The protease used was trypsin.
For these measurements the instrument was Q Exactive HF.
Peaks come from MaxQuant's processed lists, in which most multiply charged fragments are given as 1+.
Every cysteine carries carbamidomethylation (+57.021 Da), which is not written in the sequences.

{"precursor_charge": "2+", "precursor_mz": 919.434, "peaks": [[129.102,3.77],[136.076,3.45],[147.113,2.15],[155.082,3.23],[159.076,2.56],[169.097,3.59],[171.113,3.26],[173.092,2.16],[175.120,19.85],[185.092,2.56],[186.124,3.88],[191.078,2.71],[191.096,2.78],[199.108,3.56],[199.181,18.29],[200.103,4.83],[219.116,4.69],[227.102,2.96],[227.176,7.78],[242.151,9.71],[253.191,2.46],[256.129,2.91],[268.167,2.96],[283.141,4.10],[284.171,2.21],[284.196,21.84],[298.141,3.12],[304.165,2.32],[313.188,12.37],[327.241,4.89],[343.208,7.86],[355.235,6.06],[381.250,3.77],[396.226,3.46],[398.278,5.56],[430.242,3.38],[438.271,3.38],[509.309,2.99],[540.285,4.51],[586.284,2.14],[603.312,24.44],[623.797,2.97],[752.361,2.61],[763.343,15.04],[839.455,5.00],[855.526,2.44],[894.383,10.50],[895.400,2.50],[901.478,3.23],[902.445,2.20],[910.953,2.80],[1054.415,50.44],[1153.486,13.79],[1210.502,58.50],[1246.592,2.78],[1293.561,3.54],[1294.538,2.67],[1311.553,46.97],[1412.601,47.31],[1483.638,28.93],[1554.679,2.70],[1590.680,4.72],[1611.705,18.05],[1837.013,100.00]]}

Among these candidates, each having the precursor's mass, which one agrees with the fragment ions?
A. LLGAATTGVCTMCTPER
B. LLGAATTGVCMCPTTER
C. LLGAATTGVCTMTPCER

B fits best. Series b and y, matched ions: 14 for A, 16 for B and 14 for C.

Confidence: confident, 99%
Labelled peaks: 155.082 (internal-AT-H2O), 159.076 (internal-TG), 171.113 (internal-LG), 173.092 (internal-AT), 175.120 (y1), 199.108 (internal-PT), 199.181 (a2), 200.103 (internal-GAA), 227.176 (b2), 242.151 (internal-LGA), 284.196 (b3), 304.165 (y2), 313.188 (internal-LGAA), 327.241 (a4), 355.235 (b4), 509.309 (b6-H2O), 586.284 (y5-NH3), 603.312 (y5), 763.343 (y6), 894.383 (y7), 1054.415 (y8), 1153.486 (y9), 1210.502 (y10), 1294.538 (y11-NH3), 1311.553 (y11), 1412.601 (y12), 1483.638 (y13), 1554.679 (y14), 1611.705 (y15)